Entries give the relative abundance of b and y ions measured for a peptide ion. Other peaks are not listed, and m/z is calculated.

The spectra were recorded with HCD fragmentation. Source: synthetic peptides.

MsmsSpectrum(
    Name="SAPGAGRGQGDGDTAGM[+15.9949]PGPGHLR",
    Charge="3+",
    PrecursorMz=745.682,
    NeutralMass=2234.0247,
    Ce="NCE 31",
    mzs=np.array([159.076, 175.119, 288.203, 290.172, 318.682, 367.209, 425.262, 440.727, 469.237, 482.283, 504.756, 555.280, 563.747, 579.336, 614.271, 636.358, 641.304, 649.790, 678.300, 733.410, 751.818, 880.446, 926.429, 937.467, 954.439, 961.948, 990.459, 1008.504, 1030.964, 1038.985, 1109.552, 1126.487, 1227.535, 1281.600, 1298.572, 1355.594, 1502.629]),
    intensities=np.array([800, 600, 300, 500, 100, 3798, 200, 400, 400, 100, 200, 400, 300, 1500, 100, 1100, 500, 200, 500, 9999, 100, 400, 300, 1400, 500, 200, 700, 400, 300, 1800, 400, 700, 200, 200, 200, 300, 400]),
    annotation=["b2", "y1", "y2", "y5^2", "y6^2", "y7^2", "y3", "y8^2", "y9^2", "y4", "y10^2", "y11^2", "b13^2", "y5", "b14^2", "y6", "y13^2", "b15^2", "b16^2", "y7", "b17^2", "y8", "y19^2", "y9", "b11", "y20^2", "y21^2", "y10", "b23^2", "y22^2", "y11", "b13", "b14", "y13", "b15", "b16", "b17"]
)

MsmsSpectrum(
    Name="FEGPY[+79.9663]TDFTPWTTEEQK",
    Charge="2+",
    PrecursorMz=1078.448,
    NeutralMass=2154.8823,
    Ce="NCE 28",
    mzs=np.array([147.113, 275.171, 277.118, 334.140, 404.214, 533.257, 634.304, 674.222, 735.352, 890.297, 911.882, 921.431, 940.393, 1018.484, 1119.532, 1138.413, 1266.600, 1381.627, 1482.675]),
    intensities=np.array([200, 600, 200, 200, 200, 900, 1600, 300, 1899, 700, 2300, 600, 2199, 9999, 2600, 700, 1200, 900, 800]),
    annotation=["y1", "y2", "b2", "b3", "y3", "y4", "y5", "b5", "y6", "b7", "y14^2", "y7", "y15^2", "y8", "y9", "b9", "y10", "y11", "y12"]
)

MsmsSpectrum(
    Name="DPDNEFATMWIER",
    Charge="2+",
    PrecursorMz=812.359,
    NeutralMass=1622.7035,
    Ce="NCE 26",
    mzs=np.array([175.119, 213.087, 304.162, 328.114, 417.246, 442.157, 571.199, 603.325, 718.268, 734.365, 754.846, 789.305, 835.413, 890.353, 906.450, 1021.393, 1053.519, 1182.561, 1207.472, 1296.604, 1320.557, 1411.631]),
    intensities=np.array([1400, 1600, 2600, 2800, 3100, 2700, 7299, 4899, 3401, 3798, 2300, 2600, 7597, 1100, 9999, 800, 9799, 2900, 700, 1800, 300, 900]),
    annotation=["y1", "b2", "y2", "b3", "y3", "b4", "b5", "y4", "b6", "y5", "y12^2", "b7", "y6", "b8", "y7", "b9", "y8", "y9", "b10", "y10", "b11", "y11"]
)

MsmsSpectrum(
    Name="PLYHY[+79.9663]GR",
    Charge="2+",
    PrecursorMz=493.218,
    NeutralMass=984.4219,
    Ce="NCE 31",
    mzs=np.array([175.119, 211.144, 232.140, 306.618, 374.207, 388.150, 444.692, 475.170, 511.266, 612.229, 775.292, 888.376]),
    intensities=np.array([400, 3601, 500, 2600, 500, 3501, 2600, 2600, 100, 5698, 9999, 2600]),
    annotation=["y1", "b2", "y2", "y4^2", "b3", "y5^2", "y6^2", "y3", "b4", "y4", "y5", "y6"]
)

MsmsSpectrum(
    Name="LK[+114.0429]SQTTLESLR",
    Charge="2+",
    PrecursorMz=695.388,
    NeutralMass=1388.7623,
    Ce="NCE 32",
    mzs=np.array([175.119, 288.203, 356.229, 375.235, 443.261, 504.278, 617.362, 638.846, 718.409, 819.457, 947.516, 1034.548, 1276.686]),
    intensities=np.array([500, 100, 900, 700, 400, 600, 600, 900, 1100, 1600, 1700, 9999, 200]),
    annotation=["y1", "y2", "b2", "y3", "b3", "y4", "y5", "y10^2", "y6", "y7", "y8", "y9", "y10"]
)

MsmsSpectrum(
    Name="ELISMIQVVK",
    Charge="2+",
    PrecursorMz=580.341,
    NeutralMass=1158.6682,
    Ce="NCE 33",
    mzs=np.array([147.113, 243.134, 246.181, 345.250, 356.218, 459.278, 473.308, 586.392, 717.433, 804.465, 917.549]),
    intensities=np.array([1400, 5497, 1100, 1300, 300, 200, 1600, 3100, 2500, 9999, 3701]),
    annotation=["y1", "b2", "y2", "y3", "b3", "y8^2", "y4", "y5", "y6", "y7", "y8"]
)

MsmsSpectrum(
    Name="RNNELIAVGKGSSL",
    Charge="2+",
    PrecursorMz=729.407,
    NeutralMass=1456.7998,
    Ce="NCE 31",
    mzs=np.array([132.102, 219.134, 363.187, 385.194, 406.225, 455.759, 484.270, 491.282, 514.237, 548.304, 576.828, 620.344, 627.321, 647.372, 663.860, 718.409, 740.405, 811.442, 831.493, 910.510, 944.578, 967.532, 1095.627]),
    intensities=np.array([100, 600, 200, 200, 900, 200, 200, 1500, 1300, 6601, 3000, 3501, 1999, 1999, 1200, 2500, 6401, 5800, 400, 9999, 300, 3601, 1200]),
    annotation=["y1", "y2", "y4", "b3", "b7^2", "b8^2", "b9^2", "y5", "b4", "y6", "b11^2", "b12^2", "b5", "y7", "b13^2", "y8", "b6", "b7", "y9", "b8", "y10", "b9", "b10"]
)

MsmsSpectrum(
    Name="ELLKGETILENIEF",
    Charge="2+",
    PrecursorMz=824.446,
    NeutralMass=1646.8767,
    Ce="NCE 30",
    mzs=np.array([243.134, 356.218, 408.213, 442.758, 484.313, 499.300, 522.256, 541.334, 563.821, 620.843, 670.377, 771.425, 884.509, 997.593, 1126.635, 1240.678, 1292.673]),
    intensities=np.array([9999, 2707, 1042, 625, 937, 1875, 833, 1250, 1146, 3855, 3542, 4687, 9896, 4895, 3855, 3957, 1146]),
    annotation=["b2", "b3", "y3", "b8^2", "b4", "b9^2", "y4", "b5", "b10^2", "b11^2", "b6", "b7", "b8", "b9", "b10", "b11", "y11"]
)